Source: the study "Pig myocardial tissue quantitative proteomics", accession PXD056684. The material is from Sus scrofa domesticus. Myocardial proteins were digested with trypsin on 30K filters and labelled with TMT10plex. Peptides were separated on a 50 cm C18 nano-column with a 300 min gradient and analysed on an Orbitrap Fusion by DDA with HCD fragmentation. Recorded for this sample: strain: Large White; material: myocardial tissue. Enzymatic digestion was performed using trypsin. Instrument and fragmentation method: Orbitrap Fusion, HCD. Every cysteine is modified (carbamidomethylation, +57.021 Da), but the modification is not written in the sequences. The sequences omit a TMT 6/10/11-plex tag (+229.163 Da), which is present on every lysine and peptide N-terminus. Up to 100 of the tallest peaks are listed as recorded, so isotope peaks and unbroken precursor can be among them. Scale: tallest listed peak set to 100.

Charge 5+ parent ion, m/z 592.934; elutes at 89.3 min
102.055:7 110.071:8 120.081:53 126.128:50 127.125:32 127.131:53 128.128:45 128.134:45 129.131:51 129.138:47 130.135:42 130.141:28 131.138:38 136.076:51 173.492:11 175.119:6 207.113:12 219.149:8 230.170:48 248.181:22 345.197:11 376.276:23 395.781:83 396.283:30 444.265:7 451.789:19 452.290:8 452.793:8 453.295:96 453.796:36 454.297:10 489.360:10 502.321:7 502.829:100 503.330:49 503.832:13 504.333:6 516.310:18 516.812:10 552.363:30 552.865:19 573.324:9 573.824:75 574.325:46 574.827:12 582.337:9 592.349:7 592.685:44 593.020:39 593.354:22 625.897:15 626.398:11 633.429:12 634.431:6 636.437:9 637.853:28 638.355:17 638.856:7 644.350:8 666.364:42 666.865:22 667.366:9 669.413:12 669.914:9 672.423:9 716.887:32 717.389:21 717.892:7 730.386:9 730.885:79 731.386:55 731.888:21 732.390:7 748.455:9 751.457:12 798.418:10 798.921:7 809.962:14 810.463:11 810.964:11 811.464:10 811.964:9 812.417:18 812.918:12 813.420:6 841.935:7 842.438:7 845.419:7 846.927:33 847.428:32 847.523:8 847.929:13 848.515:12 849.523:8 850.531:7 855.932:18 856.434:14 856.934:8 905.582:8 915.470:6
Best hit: DVTKEDQGEYSFVVDGKK 99%
PTMs: only the fixed ones
Elemental formula: C121[13C]16H218N26[15N]4O41
Calculated monoisotopic mass: 2959.6314 Da
Matched intensity: 79%
Backbone bonds with an ion: 15 of 17
Observed mass: 2959.634 Da
Assigned peaks:
| m/z | ion |
|---|---|
| 102.06 | immonium E |
| 120.08 | immonium F |
| 126.13 | tag reporter |
| 127.13 | tag reporter |
| 127.13 | tag reporter |
| 128.13 | tag reporter |
| 128.13 | tag reporter |
| 129.13 | tag reporter |
| 129.14 | tag reporter |
| 130.14 | tag reporter |
| 130.14 | tag reporter |
| 131.14 | tag reporter |
| 136.08 | immonium Y |
| 230.17 | whole tag |
| 345.20 | b1 |
| 376.28 | y1 |
| 395.78 | y3^2 |
| 396.28 | y3^2+i |
| 444.27 | b2 |
| 451.79 | b4^2 |
| 452.29 | b4^2+i |
| 452.79 | b4^2+2i |
| 453.30 | y4^2 |
| 453.80 | y4^2+i |
| 454.30 | y4^2+2i |
| 502.83 | y5^2 |
| 503.33 | y5^2+i |
| 503.83 | y5^2+2i |
| 504.33 | y5^2+3i |
| 516.31 | b5^2 |
| 516.81 | b5^2+i |
| 552.36 | y6^2 |
| 552.87 | y6^2+i |
| 573.82 | b6^2 |
| 574.33 | b6^2+i |
| 574.83 | b6^2+2i |
| 625.90 | y7^2 |
| 626.40 | y7^2+i |
| 637.85 | b7^2 |
| 638.36 | b7^2+i |
| 638.86 | b7^2+2i |
| 666.36 | b8^2 |
| 666.87 | b8^2+i |
| 667.37 | b8^2+2i |
| 669.41 | y8^2 |
| 669.91 | y8^2+i |
| 730.89 | b9^2 |
| 731.39 | b9^2+i |
| 731.89 | b9^2+2i |
| 732.39 | b9^2+3i |
| 812.42 | b10^2 |
| 812.92 | b10^2+i |
| 813.42 | b10^2+2i |
| 846.93 | b11-18^2 |
| 847.43 | b11-18^2+i |
| 847.93 | b11-18^2+2i |
| 855.93 | b11^2 |
| 856.43 | b11^2+i |
| 856.93 | b11^2+2i |
| 905.58 | y4 |